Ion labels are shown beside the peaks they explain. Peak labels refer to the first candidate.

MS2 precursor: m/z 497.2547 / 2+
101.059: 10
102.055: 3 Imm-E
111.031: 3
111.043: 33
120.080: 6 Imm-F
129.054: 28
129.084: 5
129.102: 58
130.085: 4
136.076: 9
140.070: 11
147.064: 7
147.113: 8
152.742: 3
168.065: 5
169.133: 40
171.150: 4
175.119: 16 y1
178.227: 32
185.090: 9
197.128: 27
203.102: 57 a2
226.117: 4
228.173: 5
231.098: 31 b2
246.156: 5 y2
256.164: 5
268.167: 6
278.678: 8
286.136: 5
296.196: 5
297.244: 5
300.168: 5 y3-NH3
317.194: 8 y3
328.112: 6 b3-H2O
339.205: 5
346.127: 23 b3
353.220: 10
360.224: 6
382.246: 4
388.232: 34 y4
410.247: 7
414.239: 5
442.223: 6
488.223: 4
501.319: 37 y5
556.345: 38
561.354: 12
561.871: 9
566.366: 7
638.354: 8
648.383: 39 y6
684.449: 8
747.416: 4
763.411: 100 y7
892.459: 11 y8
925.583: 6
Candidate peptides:
* TEDFLAAAR, probability 99%
Molecular formula: C43H68N12O15
Bonds covered: 8 of 8
Precursor neutral mass: 992.495 Da
Stretches of unproven order: none

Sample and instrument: The sample analysed here came from Pyropia haitanensis. Conditions of this sample: material: thalli; treatment: hydrated (control). Digested with trypsin. MS2 spectra: HCD, acquired on Orbitrap Fusion Lumos.